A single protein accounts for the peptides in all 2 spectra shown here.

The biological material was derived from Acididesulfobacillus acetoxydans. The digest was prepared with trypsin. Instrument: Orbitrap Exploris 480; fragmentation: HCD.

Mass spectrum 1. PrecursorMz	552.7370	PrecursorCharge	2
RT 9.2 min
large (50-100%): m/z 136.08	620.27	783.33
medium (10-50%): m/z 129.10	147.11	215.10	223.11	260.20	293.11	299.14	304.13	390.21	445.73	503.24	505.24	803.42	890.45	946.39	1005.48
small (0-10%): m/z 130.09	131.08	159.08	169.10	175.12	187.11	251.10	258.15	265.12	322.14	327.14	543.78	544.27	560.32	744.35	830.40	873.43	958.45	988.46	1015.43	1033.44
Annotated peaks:
175.12: y1+ +R
390.21: y3+ +SQ
505.24: y4+ +D
620.27: y5+ +D
783.33: y6+ +Y
946.39: y7+ +Y
159.08: b2+ +AS
322.14: b3+ +Y
304.13: b3-H2O+
131.08: a2+
223.11: int SY-CO
251.10: int SY
299.14: int YY-CO
327.14: int YY
136.08: immonium Y
First choice: ASYYDDSQR - almost certain

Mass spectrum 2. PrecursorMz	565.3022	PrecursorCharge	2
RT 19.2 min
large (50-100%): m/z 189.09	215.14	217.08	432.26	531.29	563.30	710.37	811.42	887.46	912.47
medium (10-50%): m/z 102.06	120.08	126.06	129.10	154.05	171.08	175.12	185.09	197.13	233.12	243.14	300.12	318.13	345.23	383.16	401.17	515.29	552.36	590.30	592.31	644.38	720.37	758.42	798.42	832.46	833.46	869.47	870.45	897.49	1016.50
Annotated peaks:
175.12: y1+ +R
345.23: y3+ +LG
531.29: y5+ +GE
644.38: y6+ +I
758.42: y7+ +N
887.46: y8+ +E
1016.50: y9+ +E
243.14: b2+ +LE
215.14: a2+
102.06: immonium E
First choice: LEENIGELGR - almost certain
Further peaks fit a co-eluting peptide: SETTFMGVTR (2+), giving b2+ 217.08, b3+ 318.13, y4+ 432.26, y5+ 563.30, y6+ 710.37, y7+ 811.42, y8+ 912.47

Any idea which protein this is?
Methionine synthase vitamin-B12 independent (DEACI_0215, A0A8S0VYC9).

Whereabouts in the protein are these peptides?
ASYYDDSQR (171-179), LEENIGELGR (319-328).

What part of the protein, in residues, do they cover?
Coverage = 19/371 residues = 5%.